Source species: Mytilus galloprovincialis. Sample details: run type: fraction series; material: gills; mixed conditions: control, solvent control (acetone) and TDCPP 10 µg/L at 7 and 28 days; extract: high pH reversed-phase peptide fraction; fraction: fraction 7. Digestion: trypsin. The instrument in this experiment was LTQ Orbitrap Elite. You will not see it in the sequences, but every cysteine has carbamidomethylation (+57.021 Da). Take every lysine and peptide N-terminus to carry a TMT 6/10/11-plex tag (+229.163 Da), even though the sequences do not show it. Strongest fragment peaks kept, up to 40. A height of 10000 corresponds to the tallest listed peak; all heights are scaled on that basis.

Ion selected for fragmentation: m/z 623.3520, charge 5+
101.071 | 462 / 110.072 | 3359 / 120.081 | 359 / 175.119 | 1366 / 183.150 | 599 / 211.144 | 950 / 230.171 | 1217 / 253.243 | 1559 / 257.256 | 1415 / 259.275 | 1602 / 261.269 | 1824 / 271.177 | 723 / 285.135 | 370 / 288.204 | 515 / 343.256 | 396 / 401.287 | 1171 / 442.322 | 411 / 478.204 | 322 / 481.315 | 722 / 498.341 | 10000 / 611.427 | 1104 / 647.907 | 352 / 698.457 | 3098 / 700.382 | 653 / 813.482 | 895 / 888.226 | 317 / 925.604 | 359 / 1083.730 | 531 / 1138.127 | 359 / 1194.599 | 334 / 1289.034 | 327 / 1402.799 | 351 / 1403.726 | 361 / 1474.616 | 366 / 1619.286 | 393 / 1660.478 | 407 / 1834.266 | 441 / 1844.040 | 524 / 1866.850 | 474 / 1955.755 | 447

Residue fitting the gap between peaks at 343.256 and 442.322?
gap=99.066; residue=valine (V); residue mass=99.068

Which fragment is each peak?
498.341: y4; 110.072: imm H; 698.457: y6; 175.119: y1; 230.171: intact tag; 401.287: y3; 611.427: y5; 211.144: internal-LP; 813.482: y7; 271.177: y2-NH3; 481.315: y4-NH3; 183.150: internal-LP-CO; 1844.040: b12; 288.204: y2; 101.071: imm Q; 442.322: b2; 343.256: b1; 285.135: internal-FH; 120.081: imm F; 647.907: b8^2; 478.204: internal-PDHQ

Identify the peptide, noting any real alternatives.
LVSKPVPDHQFHVDNQDSLPLIR, near certain

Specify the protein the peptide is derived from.
Collagen, type VI, alpha (MGAL_10B046108, A0A8B6EL31), residues 601 to 623.

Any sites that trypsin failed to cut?
There are none.

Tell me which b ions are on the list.
b1, b2, b8 and b12.

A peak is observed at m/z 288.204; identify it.
The ion observed at m/z 288.204 is y2. It represents the last 2 residues (IR), charge 1+.